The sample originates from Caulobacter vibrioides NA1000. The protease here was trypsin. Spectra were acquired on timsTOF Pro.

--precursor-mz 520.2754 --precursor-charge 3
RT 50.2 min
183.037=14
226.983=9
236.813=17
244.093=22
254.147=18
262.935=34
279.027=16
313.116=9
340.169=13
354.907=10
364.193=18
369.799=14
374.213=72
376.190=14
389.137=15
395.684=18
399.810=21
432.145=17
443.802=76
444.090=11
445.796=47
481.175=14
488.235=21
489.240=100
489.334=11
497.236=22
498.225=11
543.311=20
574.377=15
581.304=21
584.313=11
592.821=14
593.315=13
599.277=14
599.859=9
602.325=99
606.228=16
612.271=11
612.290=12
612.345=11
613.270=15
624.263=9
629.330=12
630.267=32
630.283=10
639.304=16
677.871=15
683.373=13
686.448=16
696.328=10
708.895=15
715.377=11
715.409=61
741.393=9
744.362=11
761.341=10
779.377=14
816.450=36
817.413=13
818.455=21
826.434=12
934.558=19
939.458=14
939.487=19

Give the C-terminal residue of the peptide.
R = arginine.

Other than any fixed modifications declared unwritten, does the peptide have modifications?
None.

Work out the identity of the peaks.
y4 at 489.240; y5 at 602.325; y3 at 374.213; y6 at 715.409; y7 at 816.450; b7 at 630.267; b3 at 244.093; b10-H2O at 939.487; y13-H2O++ at 677.871; y11-H2O++ at 592.821; y11-NH3++ at 593.315; y5-H2O at 584.313

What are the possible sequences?
DAGLDSALTLLDAQR (prob. 0.99)

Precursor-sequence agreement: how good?
Theoretical m/z = 520.2739, thus error = +2.9 ppm.

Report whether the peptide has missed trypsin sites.
Missed cleavages: none.